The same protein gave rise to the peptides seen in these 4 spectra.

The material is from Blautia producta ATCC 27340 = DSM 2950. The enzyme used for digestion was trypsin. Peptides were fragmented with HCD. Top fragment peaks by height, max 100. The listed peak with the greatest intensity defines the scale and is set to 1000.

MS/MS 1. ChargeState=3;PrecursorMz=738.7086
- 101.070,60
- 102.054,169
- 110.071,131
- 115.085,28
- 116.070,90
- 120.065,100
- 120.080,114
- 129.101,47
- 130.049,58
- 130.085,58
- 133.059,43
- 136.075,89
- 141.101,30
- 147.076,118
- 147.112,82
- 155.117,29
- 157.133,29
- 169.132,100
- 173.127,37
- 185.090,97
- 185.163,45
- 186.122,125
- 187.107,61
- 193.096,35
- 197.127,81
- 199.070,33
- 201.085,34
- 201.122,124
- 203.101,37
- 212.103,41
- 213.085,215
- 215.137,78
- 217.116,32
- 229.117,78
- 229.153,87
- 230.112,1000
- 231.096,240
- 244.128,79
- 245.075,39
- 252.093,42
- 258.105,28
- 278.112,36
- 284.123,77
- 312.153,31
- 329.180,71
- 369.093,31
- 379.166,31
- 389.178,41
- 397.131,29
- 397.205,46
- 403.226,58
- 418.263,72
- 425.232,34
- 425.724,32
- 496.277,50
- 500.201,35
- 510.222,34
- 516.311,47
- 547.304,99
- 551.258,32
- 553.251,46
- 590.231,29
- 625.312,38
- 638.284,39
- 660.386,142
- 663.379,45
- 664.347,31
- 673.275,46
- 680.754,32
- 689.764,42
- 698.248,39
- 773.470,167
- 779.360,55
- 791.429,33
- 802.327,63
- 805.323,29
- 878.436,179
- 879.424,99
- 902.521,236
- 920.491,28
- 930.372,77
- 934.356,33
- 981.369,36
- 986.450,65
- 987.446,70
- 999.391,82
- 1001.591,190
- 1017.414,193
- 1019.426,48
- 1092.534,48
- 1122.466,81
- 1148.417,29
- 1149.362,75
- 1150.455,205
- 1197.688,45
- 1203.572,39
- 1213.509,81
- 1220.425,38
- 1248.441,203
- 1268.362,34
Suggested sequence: DPPSFEEQSPVVEILETGIK
Posterior probability: 99%
Not ruled out: none close
Peak assignments: y8 902.521; b2 213.085; b9 1017.414; y9 1001.591; imm(E) 102.054; y7 773.470; y6 660.386; y4-NH3^2 201.122; imm(F) 120.080; y5 547.304; a2 185.090; b9-H2O 999.391; y1 147.112; b11 1213.509; b8 930.372; y4 418.263; b7 802.327; imm(Q) 101.070; y1-NH3 130.085; y1-H2O 129.101; b6 673.275; y11 1197.688; b4-H2O 379.166

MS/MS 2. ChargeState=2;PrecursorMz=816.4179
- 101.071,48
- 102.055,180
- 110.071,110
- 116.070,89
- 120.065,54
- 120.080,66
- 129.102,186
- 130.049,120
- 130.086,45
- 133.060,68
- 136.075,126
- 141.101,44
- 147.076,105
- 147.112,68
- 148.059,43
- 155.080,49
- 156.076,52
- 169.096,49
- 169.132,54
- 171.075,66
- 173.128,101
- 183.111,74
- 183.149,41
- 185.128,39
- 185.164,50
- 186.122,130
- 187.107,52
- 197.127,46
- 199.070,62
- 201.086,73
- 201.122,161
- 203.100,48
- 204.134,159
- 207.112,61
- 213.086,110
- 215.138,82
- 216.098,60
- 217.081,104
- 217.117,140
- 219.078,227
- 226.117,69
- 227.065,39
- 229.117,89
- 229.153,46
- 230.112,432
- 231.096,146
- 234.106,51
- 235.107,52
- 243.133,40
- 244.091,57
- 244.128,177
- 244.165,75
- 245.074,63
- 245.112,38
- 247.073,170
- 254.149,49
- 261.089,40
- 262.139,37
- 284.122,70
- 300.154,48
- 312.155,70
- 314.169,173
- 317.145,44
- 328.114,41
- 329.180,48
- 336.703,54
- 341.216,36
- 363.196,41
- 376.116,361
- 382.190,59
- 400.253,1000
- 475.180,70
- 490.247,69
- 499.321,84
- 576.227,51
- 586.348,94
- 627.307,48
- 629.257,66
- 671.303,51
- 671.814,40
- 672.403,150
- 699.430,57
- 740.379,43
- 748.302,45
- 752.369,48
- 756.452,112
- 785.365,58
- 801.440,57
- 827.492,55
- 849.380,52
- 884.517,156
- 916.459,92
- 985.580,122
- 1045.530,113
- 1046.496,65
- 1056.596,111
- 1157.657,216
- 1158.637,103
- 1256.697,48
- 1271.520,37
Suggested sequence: DMEVTATGAGISVPVGK
Posterior probability: 99%
Not ruled out: none close
Peak assignments: y4 400.253; internal ATG 230.112; b3 376.116; a2 219.078; y13 1157.657; y1-H2O 129.102; imm(E) 102.055; b2 247.073; y2 204.134; y10 884.517; y2-H2O 186.122; y11 985.580; y8 756.452; y12 1056.596; y6 586.348; y5 499.321; b4 475.180; y1 147.112; b6-H2O 629.257; b11 1046.496; y7 699.430; y9 827.492; y2-NH3 187.107; b5 576.227; internal PVG 254.149; internal AGIS 329.180; y14 1256.697; y1-NH3 130.086; b7 748.302

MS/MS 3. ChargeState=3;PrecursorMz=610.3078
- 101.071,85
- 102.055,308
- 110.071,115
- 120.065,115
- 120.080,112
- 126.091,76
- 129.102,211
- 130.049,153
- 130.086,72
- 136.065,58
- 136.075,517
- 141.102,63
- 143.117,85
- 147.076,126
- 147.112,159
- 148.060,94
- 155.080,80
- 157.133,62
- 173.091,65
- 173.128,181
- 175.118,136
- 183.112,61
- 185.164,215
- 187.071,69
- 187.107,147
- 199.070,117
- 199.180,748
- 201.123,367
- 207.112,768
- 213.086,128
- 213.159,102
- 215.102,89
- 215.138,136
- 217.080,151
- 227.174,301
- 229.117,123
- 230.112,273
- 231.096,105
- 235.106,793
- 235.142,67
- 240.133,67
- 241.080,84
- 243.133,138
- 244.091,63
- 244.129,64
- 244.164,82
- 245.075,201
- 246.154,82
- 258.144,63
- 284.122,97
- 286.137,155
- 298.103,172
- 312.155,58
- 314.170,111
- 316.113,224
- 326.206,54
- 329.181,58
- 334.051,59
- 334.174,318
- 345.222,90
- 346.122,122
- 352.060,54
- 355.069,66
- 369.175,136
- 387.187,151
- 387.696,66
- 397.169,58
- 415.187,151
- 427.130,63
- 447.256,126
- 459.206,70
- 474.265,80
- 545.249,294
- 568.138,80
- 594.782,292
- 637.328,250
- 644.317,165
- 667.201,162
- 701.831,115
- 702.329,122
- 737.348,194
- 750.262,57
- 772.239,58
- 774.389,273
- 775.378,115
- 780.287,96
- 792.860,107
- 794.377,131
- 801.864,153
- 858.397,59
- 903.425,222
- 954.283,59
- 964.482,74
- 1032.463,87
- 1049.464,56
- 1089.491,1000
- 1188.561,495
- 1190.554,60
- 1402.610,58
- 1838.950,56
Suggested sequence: ILEADVVGEEHYEVAR
Posterior probability: 99%
Not ruled out: none close
Peak assignments: y9 1089.491; a2 199.180; imm(Y) 136.075; y10 1188.561; imm(E) 102.055; b2 227.174; y9^2 545.249; y10^2 594.782; y6 774.389; y5 637.328; internal EAD 316.113; y7 903.425; y13^2 737.348; internal EAD-H2O 298.103; y11^2 644.317; internal ADV 286.137; y14^2 801.864; y1 175.118; y12^2 13C 702.329; imm(H) 110.071; y12^2 701.831; internal LEA 314.170; y14-H2O^2 792.860; y3 345.222; y8 1032.463; y2 246.154; y4 474.265; y6^2 387.696

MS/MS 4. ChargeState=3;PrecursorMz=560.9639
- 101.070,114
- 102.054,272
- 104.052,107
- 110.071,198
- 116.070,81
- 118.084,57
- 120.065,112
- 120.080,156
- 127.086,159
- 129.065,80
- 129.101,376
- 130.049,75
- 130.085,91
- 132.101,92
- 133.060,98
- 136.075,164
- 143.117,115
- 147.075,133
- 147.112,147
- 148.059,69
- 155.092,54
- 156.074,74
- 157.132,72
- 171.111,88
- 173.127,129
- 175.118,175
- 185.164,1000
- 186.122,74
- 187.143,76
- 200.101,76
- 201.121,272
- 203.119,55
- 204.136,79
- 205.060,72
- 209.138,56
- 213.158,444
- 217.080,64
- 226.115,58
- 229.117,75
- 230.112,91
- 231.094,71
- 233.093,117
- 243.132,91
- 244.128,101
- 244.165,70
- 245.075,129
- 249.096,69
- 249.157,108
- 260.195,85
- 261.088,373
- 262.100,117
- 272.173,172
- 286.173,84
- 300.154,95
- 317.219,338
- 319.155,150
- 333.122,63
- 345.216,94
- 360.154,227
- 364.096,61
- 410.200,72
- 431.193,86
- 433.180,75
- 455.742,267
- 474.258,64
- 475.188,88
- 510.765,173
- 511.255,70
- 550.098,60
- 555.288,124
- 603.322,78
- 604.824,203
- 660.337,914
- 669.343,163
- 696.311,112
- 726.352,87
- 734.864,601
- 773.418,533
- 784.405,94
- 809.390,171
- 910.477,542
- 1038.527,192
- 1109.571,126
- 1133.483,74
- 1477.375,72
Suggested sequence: LVMEVAQHIGNNTVR
Posterior probability: 99%
Not ruled out: none close
Peak assignments: a2 185.164; y6 660.337; y13^2 734.864; y8 910.477; y7 773.418; b2 213.158; internal ME 261.088; internal TV 201.121; imm(E) 102.054; y8^2 455.742; internal VME 360.154; y11^2 604.824; imm(H) 110.071; y9 1038.527; y1 175.118; y9-H2O^2 510.765; y12^2 669.343; internal TV-CO 173.127; y10 1109.571; y10^2 555.288; internal ME-CO 233.093; internal VA-CO 143.117; imm(Q) 101.070; imm(M) 104.052; internal EVA 300.154; y14^2 784.405; internal VA 171.111; y13-NH3^2 726.352; internal MEVA 431.193; y5 603.322; internal AQ 200.101; internal EV 229.117; y9-NH3^2 511.255

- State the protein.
  ATP synthase subunit beta (atpD, A0ABX6J4I0).

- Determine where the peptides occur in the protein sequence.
  LVMEVAQHIGNNTVR (39-53), DMEVTATGAGISVPVGK (66-82), DPPSFEEQSPVVEILETGIK (113-132), ILEADVVGEEHYEVAR (345-360).

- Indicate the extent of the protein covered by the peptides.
  68/462 residues (15%).